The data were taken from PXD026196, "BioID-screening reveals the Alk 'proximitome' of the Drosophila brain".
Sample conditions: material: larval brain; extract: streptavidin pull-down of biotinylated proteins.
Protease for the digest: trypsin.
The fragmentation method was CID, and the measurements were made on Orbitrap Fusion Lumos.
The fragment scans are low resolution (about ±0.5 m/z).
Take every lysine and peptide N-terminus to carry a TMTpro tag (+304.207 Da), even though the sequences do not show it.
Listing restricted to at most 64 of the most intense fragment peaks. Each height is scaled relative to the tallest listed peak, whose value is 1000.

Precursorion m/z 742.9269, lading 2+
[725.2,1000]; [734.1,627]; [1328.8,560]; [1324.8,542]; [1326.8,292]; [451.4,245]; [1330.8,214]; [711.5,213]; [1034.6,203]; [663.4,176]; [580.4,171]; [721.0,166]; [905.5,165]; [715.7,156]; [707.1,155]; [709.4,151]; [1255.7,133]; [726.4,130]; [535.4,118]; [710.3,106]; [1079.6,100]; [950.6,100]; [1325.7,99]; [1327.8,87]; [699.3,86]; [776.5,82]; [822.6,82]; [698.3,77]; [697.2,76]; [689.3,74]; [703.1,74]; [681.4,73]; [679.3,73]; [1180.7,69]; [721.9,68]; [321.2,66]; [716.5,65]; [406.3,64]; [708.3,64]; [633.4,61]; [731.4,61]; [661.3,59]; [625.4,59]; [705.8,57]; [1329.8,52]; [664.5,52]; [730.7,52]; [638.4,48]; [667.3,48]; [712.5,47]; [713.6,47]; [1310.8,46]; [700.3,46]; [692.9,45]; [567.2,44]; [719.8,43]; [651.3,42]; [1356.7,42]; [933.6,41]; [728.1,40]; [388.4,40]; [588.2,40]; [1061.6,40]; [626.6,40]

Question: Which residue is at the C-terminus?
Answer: K, lysine.

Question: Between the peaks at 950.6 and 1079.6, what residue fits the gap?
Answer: The residue matching the gap of 129.0 is glutamate (E), residue mass 129.0.

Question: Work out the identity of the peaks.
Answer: {"b1": 406.3, "y1": 451.4, "b2": 535.4, "y2": 580.4, "b3": 663.4, "b3 isotope": 664.5, "y3": 709.4, "precursor-H2O++": 734.1, "b4": 776.5, "y4": 822.6, "b5": 905.5, "y5-NH3": 933.6, "y5": 950.6, "b6": 1034.6, "y6-H2O": 1061.6, "y6": 1079.6}

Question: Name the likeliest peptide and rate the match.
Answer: TEQLEEK (firm, 99%)

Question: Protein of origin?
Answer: Protein 4.1 homolog (cora, Q9V8R9), residues 1515 to 1521 (not unique: other genes encoding it, 1).

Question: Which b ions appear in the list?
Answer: b1, b2, b3, b4, b5 and b6.

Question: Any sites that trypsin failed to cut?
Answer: Missed cleavages: none.